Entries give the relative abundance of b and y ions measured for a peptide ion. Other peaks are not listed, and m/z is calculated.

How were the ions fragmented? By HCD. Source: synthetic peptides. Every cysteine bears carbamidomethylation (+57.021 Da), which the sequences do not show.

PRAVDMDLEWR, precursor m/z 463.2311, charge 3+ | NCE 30
ion 175.1190: 15 <y1>
ion 212.6370: 2 <b4++>
ion 254.1611: 7 <b2>
ion 270.1505: 35 <b5++>
ion 302.1661: 3 <y4++>
ion 325.1983: 5 <b3>
ion 335.6707: 3 <b6++>
ion 361.1983: 74 <y2>
ion 393.1842: 25 <b7++>
ion 424.2667: 15 <b4>
ion 490.2408: 74 <y3>
ion 539.2936: 100 <b5>
ion 603.3250: 52 <y4>
ion 670.3341: 18 <b6>
ion 718.3519: 47 <y5>
ion 785.3610: 77 <b7>
ion 849.3923: 6 <y6>
ion 898.4451: 5 <b8>
ion 964.4193: 2 <y7>

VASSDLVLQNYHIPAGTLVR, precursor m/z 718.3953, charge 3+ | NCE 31
ion 171.1128: 34 <b2>
ion 175.1190: 8 <y1>
ion 258.1448: 6 <b3>
ion 274.1874: 1 <y2>
ion 357.2189: 3 <y7++>
ion 460.2038: 3 <b5>
ion 482.2903: 1 <y9++>
ion 545.3406: 3 <y5>
ion 563.8220: 2 <y10++>
ion 573.2878: 5 <b6>
ion 616.3777: 3 <y6>
ion 620.8435: 5 <y11++>
ion 672.3563: 1 <b7>
ion 684.8727: 7 <y12++>
ion 713.4304: 100 <y7>
ion 741.4148: 33 <y13++>
ion 769.4041: 6 <b14++>
ion 790.9490: 21 <y14++>
ion 826.5145: 17 <y8>
ion 847.4910: 12 <y15++>
ion 905.0045: 9 <y16++>
ion 940.4993: 1 <b18++>
ion 948.5205: 8 <y17++>
ion 963.5734: 21 <y9>
ion 992.0366: 24 <y18++>
ion 1027.5419: 9 <b10>
ion 1126.6367: 7 <y10>
ion 1240.6797: 10 <y11>
ion 1368.7383: 7 <y12>
ion 1481.8223: 6 <y13>

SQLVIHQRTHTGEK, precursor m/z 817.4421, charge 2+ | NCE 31
ion 216.0979: 76 <b2>
ion 329.1819: 100 <b3>
ion 333.1768: 18 <y3>
ion 428.2504: 58 <b4>
ion 434.2245: 36 <y4>
ion 547.2785: 23 <y9++>
ion 571.2834: 17 <y5>
ion 603.8206: 52 <y10++>
ion 653.3547: 24 <y11++>
ion 678.3933: 15 <b6>
ion 709.8968: 39 <y12++>
ion 744.3893: 57 <b13++>
ion 828.4323: 34 <y7>
ion 956.4908: 42 <y8>
ion 1093.5497: 87 <y9>
ion 1200.6597: 27 <b10>
ion 1206.6338: 79 <y10>
ion 1305.7021: 20 <y11>

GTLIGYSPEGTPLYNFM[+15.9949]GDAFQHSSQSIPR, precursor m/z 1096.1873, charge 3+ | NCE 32
ion 159.0764: 7 <b2>
ion 175.1190: 13 <y1>
ion 272.1717: 84 <y2>
ion 385.2558: 14 <y3>
ion 442.2660: 7 <b5>
ion 456.2383: 4 <y8++>
ion 472.2878: 19 <y4>
ion 593.8018: 3 <y10++>
ion 600.3464: 6 <y5>
ion 605.3293: 6 <b6>
ion 629.3204: 10 <y11++>
ion 687.3784: 22 <y6>
ion 692.3614: 4 <b7>
ion 715.3445: 4 <y13++>
ion 774.4105: 49 <y7>
ion 788.8622: 4 <y14++>
ion 862.3965: 10 <y15++>
ion 911.4694: 43 <y8>
ion 918.4567: 3 <b9>
ion 919.4180: 9 <y16++>
ion 1000.9496: 16 <y17++>
ion 1039.5280: 26 <y9>
ion 1057.4917: 4 <y18++>
ion 1106.0181: 100 <y19++>
ion 1156.5419: 12 <y20++>
ion 1185.0526: 17 <y21++>
ion 1186.5963: 22 <y10>
ion 1249.5739: 6 <y22++>
ion 1257.6334: 49 <y11>
ion 1298.1002: 70 <y23++>
ion 1300.5918: 6 <b24++>
ion 1341.6163: 20 <y24++>
ion 1372.6604: 6 <y12>
ion 1423.1479: 6 <y25++>
ion 1429.6819: 23 <y13>
ion 1451.6587: 17 <y26++>
ion 1576.7173: 7 <y14>
ion 1723.7856: 6 <y15>
ion 1837.8286: 6 <y16>

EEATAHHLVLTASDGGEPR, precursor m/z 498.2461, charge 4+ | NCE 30
ion 136.5895: 2 <y2++>
ion 175.1190: 12 <y1>
ion 258.1323: 3 <y5++>
ion 259.0925: 5 <b2>
ion 272.1717: 100 <y2>
ion 315.6457: 6 <y6++>
ion 359.1617: 4 <y7++>
ion 401.2143: 13 <y3>
ion 445.2118: 17 <b8++>
ion 458.2358: 35 <y4>
ion 494.7460: 35 <b9++>
ion 515.2573: 78 <y5>
ion 551.2804: 20 <y11++>
ion 601.8118: 10 <b11++>
ion 630.2842: 45 <y6>
ion 637.3304: 12 <b12++>
ion 680.8464: 2 <b13++>
ion 717.3162: 18 <y7>
ion 776.3322: 6 <b7>
ion 889.4163: 10 <b8>
ion 988.4847: 11 <b9>
ion 1101.5687: 2 <b10>

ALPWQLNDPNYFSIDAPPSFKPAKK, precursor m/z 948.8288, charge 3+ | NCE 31
ion 147.1128: 8 <y1>
ion 185.1284: 10 <b2>
ion 275.2078: 4 <y2>
ion 282.1812: 7 <b3>
ion 346.2449: 2 <y3>
ion 403.2502: 2 <y7++>
ion 443.2976: 41 <y4>
ion 451.7766: 10 <y8++>
ion 468.2605: 2 <b4>
ion 500.3029: 56 <y9++>
ion 535.8215: 6 <y10++>
ion 571.3926: 13 <y5>
ion 593.3350: 2 <y11++>
ion 596.3191: 8 <b5>
ion 693.3930: 4 <y13++>
ion 709.4032: 4 <b6>
ion 718.4610: 4 <y6>
ion 766.9272: 2 <y14++>
ion 805.4930: 6 <y7>
ion 848.4589: 2 <y15++>
ion 902.5458: 33 <y8>
ion 905.4803: 2 <y16++>
ion 954.0067: 28 <y17++>
ion 999.5986: 100 <y9>
ion 1011.5202: 4 <y18++>
ion 1068.5416: 7 <y19++>
ion 1070.6357: 37 <y10>
ion 1125.0837: 11 <y20++>
ion 1149.5687: 3 <b10>
ion 1185.6626: 30 <y11>
ion 1189.1129: 5 <y21++>
ion 1282.1526: 2 <y22++>
ion 1298.7467: 8 <y12>
ion 1330.6790: 3 <y23++>
ion 1385.7787: 18 <y13>
ion 1532.8472: 8 <y14>
ion 1907.0061: 3 <y17>

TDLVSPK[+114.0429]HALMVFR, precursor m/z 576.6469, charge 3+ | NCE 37
ion 175.1190: 25 <y1>
ion 217.0819: 63 <b2>
ion 322.1874: 14 <y2>
ion 330.1660: 28 <b3>
ion 421.2558: 11 <y3>
ion 428.2322: 4 <b7++>
ion 429.2344: 3 <b4>
ion 437.2418: 14 <y7++>
ion 552.2963: 27 <y4>
ion 558.3108: 27 <y8++>
ion 606.8372: 88 <y9++>
ion 650.3531: 45 <y10++>
ion 665.3803: 30 <y5>
ion 699.8874: 4 <y11++>
ion 736.4174: 63 <y6>
ion 873.4764: 100 <y7>
ion 1115.6143: 15 <y8>
ion 1212.6670: 16 <y9>
ion 1299.6991: 10 <y10>

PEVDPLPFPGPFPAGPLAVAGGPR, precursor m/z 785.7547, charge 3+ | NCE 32
ion 175.1190: 3 <y1>
ion 227.1026: 16 <b2>
ion 326.1711: 20 <b3>
ion 329.1932: 3 <y3>
ion 386.2146: 14 <y4>
ion 419.2507: 14 <y9++>
ion 441.1980: 50 <b4>
ion 447.7614: 6 <y10++>
ion 457.2518: 21 <y5>
ion 531.8063: 67 <y12++>
ion 538.2507: 12 <b5>
ion 556.3202: 26 <y6>
ion 605.3406: 4 <y13++>
ion 627.3573: 26 <y7>
ion 651.3348: 44 <b6>
ion 653.8669: 8 <y14++>
ion 682.3777: 4 <y15++>
ion 730.9041: 82 <y16++>
ion 740.4413: 8 <y8>
ion 748.3876: 4 <b7>
ion 804.4383: 8 <y17++>
ion 837.4941: 46 <y9>
ion 852.9647: 8 <y18++>
ion 894.5156: 48 <y10>
ion 895.4560: 48 <b8>
ion 958.0331: 2 <y20++>
ion 965.5527: 24 <y11>
ion 1049.5303: 20 <b10>
ion 1062.6055: 100 <y12>
ion 1209.6738: 7 <y13>
ion 1293.6514: 15 <b12>
ion 1306.7267: 6 <y14>
ion 1363.7480: 5 <y15>
ion 1460.8009: 4 <y16>
ion 1518.7627: 3 <b15>

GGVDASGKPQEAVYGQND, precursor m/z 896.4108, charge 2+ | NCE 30
ion 214.1186: 9 <b3>
ion 248.0877: 86 <y2>
ion 329.1456: 21 <b4>
ion 376.1463: 15 <y3>
ion 400.1827: 19 <b5>
ion 433.1678: 27 <y4>
ion 487.2147: 17 <b6>
ion 513.7462: 10 <b11++>
ion 549.2647: 20 <b12++>
ion 596.2311: 60 <y5>
ion 672.3311: 31 <b8>
ion 695.2995: 13 <y6>
ion 897.4424: 12 <b10>
ion 1026.4851: 13 <b11>
ion 1097.5222: 47 <b12>
ion 1120.4906: 19 <y10>
ion 1196.5906: 100 <b13>
ion 1305.6069: 14 <y12>
ion 1359.6539: 51 <b14>
ion 1392.6390: 10 <y13>
ion 1416.6754: 11 <b15>

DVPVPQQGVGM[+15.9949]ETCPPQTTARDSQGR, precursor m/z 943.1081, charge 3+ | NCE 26
ion 215.1026: 12 <b2>
ion 312.1554: 39 <b3>
ion 411.2238: 9 <b4>
ion 447.2310: 12 <y4>
ion 657.3315: 15 <y12++>
ion 737.3468: 6 <y13++>
ion 787.8706: 9 <y14++>
ion 852.3919: 6 <y15++>
ion 925.9096: 3 <y16++>
ion 954.4203: 27 <y17++>
ion 1003.9546: 6 <y18++>
ion 1032.4653: 24 <y19++>
ion 1096.4946: 15 <y20++>
ion 1160.5239: 3 <y21++>
ion 1209.0503: 100 <y22++>
ion 1258.5845: 3 <y23++>
ion 1307.1108: 15 <y24++>